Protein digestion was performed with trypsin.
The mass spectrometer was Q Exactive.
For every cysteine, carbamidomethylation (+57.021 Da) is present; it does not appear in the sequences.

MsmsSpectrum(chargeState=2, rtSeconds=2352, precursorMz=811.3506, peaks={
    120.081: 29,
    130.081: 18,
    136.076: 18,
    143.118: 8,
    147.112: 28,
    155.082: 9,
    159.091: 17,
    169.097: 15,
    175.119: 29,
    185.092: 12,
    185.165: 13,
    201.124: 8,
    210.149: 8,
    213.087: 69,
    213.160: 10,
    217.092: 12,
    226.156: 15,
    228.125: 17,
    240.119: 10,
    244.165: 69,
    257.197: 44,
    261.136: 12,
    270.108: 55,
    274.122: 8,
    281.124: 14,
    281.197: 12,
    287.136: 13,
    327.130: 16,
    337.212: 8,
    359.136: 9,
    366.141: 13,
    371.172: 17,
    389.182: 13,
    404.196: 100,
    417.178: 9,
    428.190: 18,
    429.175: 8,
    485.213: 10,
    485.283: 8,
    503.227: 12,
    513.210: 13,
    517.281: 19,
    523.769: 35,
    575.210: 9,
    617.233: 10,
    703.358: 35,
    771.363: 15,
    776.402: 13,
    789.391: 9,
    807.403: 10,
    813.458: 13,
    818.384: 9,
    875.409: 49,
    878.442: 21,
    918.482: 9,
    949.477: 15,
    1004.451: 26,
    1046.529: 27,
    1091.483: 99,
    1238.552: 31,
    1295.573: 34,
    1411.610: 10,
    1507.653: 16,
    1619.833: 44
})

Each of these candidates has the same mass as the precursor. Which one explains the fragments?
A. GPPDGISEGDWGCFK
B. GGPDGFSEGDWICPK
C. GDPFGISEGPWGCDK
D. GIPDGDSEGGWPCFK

The peptide is GGPDGFSEGDWICPK (B). Matched b and y ion counts: 2 for A, 13 for B, 3 for C and 1 for D.

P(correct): 0.99
Assigned peaks:
y1 +K: 147.112
y2 +P: 244.165
y3 +C: 404.196
y4 +I: 517.281
y5 +W: 703.358
y6 +D: 818.384
y7 +G: 875.409
y8 +E: 1004.451
y9 +S: 1091.483
y10 +F: 1238.552
y11 +G: 1295.573
y13 +PD: 1507.653
b4: 327.130
y2-H2O: 226.156
b5-H2O: 366.141
b6-H2O: 513.210
int GP: 155.082
int PD-CO: 185.092
int PD: 213.087
int GPD: 270.108
int IC: 274.122
int GDW: 359.136
int ICP: 371.172
int PDGF: 417.178
Imm-F: 120.081
Imm-W: 159.091